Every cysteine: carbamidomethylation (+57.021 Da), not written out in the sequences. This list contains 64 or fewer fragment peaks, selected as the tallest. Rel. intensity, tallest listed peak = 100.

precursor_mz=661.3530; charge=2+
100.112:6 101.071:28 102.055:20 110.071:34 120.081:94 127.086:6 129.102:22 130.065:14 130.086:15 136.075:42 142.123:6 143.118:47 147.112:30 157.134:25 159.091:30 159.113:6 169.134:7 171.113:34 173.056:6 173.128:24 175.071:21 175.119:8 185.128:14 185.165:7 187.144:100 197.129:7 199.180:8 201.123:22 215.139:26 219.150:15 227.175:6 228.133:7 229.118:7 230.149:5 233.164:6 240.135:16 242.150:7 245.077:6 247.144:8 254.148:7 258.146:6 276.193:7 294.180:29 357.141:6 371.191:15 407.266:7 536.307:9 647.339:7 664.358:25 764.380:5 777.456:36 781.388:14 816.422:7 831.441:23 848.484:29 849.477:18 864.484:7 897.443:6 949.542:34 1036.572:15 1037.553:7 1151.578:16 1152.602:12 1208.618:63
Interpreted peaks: [(120.081, "imm(F)"), (1208.618, "y11+"), (143.118, "a2+"), (777.456, "y6+"), (949.542, "y8+"), (171.113, "b2+"), (147.112, "y1+"), (848.484, "y7+"), (294.180, "y2+"), (101.071, "imm(Q)"), (157.134, "internal AI-CO"), (664.358, "y5+"), (129.102, "y1-H2O+"), (102.055, "imm(E)"), (1151.578, "y10+"), (130.086, "y1-NH3+"), (1036.572, "y9+"), (371.191, "internal IQE"), (185.128, "internal AI"), (536.307, "y4+"), (407.266, "y3+"), (647.339, "y5-NH3+"), (242.150, "internal IQ"), (173.056, "internal GN(deam)"), (258.146, "a3+"), (897.443, "b9-H2O+")]
Candidate sequences:
1. IGN(deam)STAIQELFK	99%
Modifications: deamidation on N3
Molecular formula: C59H96N14O20
Explained intensity: 53%
Observed mass: 1320.691 Da

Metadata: The sample was taken from Homo sapiens. Conditions of this sample: strain: primary HUVEC; material: umbilical vein endothelial cells; mixed conditions: Rickettsia conorii infected vs LPS stimulated. Fragmentation | HCD.